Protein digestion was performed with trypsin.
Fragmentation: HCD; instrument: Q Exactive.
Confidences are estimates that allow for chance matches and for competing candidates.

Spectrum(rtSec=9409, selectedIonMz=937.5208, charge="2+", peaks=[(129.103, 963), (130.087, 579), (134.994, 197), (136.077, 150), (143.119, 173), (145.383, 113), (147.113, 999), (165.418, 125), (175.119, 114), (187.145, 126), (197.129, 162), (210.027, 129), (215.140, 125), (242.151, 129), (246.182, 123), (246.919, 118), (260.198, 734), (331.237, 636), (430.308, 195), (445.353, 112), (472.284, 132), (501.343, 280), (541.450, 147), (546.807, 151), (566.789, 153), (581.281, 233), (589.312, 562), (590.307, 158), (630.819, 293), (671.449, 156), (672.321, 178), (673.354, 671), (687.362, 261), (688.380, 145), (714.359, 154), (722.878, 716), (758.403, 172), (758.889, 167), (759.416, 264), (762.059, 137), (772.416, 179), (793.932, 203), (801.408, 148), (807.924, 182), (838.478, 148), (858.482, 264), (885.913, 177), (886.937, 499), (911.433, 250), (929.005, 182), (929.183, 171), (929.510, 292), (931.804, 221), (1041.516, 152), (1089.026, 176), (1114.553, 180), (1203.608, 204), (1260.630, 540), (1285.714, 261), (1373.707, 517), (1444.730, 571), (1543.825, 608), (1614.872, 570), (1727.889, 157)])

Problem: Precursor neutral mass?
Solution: In daltons, 1873.027, from (m/z − 1.00728) × 2.

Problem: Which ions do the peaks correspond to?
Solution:
m/z 147.113: y1 +K
m/z 260.198: y2 +I
m/z 331.237: y3 +A
m/z 430.308: y4 +V
m/z 501.343: y5 +A
m/z 671.449: y7 +GI
m/z 1285.714: y13
m/z 589.312: b5
m/z 688.380: b6 +V
m/z 759.416: b7 +A
m/z 858.482: b8 +V
m/z 566.789: b10^2 +NC[+57.0215]
m/z 1203.608: b11 +A
m/z 1260.630: b12 +G
m/z 630.819: b12^2
m/z 1373.707: b13 +I
m/z 687.362: b13^2
m/z 1444.730: b14 +A
m/z 722.878: b14^2
m/z 1543.825: b15 +V
m/z 772.416: b15^2
m/z 1614.872: b16 +A
m/z 807.924: b16^2
m/z 129.103: y1-H2O
m/z 130.087: y1-NH3
m/z 1114.553: b10-H2O
m/z 714.359: b14-NH3^2
m/z 929.005: precursor-NH3^2
m/z 242.151: int(AGI)
m/z 929.510: precursor-NH3^2+i

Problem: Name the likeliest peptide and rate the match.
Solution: FGRIDVAVNC[+57.0215]AGIAVAIK
Confidence: confident